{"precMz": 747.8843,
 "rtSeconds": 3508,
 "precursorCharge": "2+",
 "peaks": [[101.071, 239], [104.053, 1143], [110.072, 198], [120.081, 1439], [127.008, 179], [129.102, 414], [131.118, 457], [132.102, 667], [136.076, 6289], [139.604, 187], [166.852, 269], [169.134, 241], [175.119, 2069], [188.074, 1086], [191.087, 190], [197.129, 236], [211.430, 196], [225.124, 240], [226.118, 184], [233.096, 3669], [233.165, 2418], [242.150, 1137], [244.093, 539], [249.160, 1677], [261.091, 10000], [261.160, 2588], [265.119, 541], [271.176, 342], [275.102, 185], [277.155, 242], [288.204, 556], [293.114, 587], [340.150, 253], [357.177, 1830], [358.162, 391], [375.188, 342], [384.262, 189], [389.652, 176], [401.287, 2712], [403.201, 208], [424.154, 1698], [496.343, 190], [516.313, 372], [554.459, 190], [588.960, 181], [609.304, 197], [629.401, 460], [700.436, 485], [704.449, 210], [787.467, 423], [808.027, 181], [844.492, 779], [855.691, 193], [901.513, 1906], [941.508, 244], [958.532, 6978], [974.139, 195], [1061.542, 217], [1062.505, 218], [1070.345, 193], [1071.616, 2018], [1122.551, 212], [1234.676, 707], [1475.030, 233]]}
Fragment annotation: 104.053 [M immonium] | 136.076 [Y immonium] | 175.119 [y1] | 233.096 [a2] | 249.160 [int(YL-28)] | 261.091 [b2] | 265.119 [int(EY-28)] | 271.176 [y2-17] | 275.102 [int(EY-18)] | 277.155 [int(YL)] | 288.204 [y2] | 293.114 [int(EY)] | 384.262 [y3-17] | 401.287 [y3] | 424.154 [b3] | 516.313 [y4] | 629.401 [y5] | 700.436 [y6] | 787.467 [y7] | 844.492 [y8] | 901.513 [y9] | 941.508 [y10-17] | 958.532 [y10] | 1071.616 [y11] | 1234.676 [y12]
Hits:
1) MEYLGGGSALDLLR (prob. 0.99)
Chemical formula: C65H107N17O21S | Calculated mass: 1493.7548 Da | Explained intensity: 71% | Bond coverage: 12 of 13 | From protein: Serine/threonine-protein kinase 26 (STK26, Q9P289) | Residues: 99-112 | Observed mass: 1493.754 Da | Order taken from the database: M1-E2

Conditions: The sample was prepared from Homo sapiens. Conditions of this sample: clinical group: histologically normal; time: adult; material: monocytes; extract: basic reversed-phase peptide fractionation; method: basic reversed-phase fractionation, LTQ Orbitrap Velos; fraction: 16. Frag. method: HCD.